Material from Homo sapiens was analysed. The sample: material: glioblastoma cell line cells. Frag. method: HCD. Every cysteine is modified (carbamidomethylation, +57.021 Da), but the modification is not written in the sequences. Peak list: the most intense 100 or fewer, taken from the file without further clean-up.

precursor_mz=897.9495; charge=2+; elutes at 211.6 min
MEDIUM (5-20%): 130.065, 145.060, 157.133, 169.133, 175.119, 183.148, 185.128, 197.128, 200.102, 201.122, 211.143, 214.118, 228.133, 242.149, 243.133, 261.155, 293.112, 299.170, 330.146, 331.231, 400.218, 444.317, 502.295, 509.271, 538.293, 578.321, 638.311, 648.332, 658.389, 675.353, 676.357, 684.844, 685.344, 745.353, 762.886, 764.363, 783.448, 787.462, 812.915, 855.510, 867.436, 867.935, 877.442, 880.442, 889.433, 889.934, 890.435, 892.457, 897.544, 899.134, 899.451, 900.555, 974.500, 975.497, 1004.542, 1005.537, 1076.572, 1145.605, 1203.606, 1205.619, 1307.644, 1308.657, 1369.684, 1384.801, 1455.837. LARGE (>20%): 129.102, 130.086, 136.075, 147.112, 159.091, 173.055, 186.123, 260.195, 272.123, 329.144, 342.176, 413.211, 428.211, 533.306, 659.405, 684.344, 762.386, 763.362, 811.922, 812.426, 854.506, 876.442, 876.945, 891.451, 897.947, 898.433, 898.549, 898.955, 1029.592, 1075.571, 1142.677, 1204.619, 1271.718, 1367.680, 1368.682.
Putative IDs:
#1 [+43.0058]-EVGVYEALKDDSWLK (99%)
Formula: C81H123N19O27 | Calculated mass: 1793.8836 Da | Precursor error: +0.5 ppm | Cleavages seen: 13 of 14 | Protein: Malate dehydrogenase, cytoplasmic (MDH1, P40925) | Measured neutral mass: 1793.884 Da
Assignments: 329.14 b3, 897.95 precursor^2, 147.11 y1, 129.10 y1-18, 1367.68 y11, 428.21 b4, 136.08 imm(Y), 173.06 b1, 811.92 y14^2, 1075.57 y9, 272.12 b2, 812.43 y14^2 M+1, 1368.68 y11 M+1, 763.36 y6, 260.20 y2, 533.31 y4, 684.34 y11^2, 762.39 y13^2, 130.09 y1-17, 891.45 y7, 159.09 imm(W), 1204.62 y10, 889.43 precursor-17^2, 889.93 precursor-17^2 M+1, 1004.54 y8, 684.84 y11^2 M+1, 892.46 y7 M+1, 1076.57 y9 M+1, 1369.68 y11 M+2, 1205.62 y10 M+1, 157.13 int(AL-28), 890.44 precursor-17^2 M+2, 330.15 b3 M+1, 1005.54 y8 M+1, 648.33 y5, 762.89 y13^2 M+1, 185.13 int(AL), 764.36 y6 M+1, 745.35 y6-18, 145.06 a1, 685.34 y11^2 M+2, 400.22 a4, 293.11 int(YE), 538.29 y9^2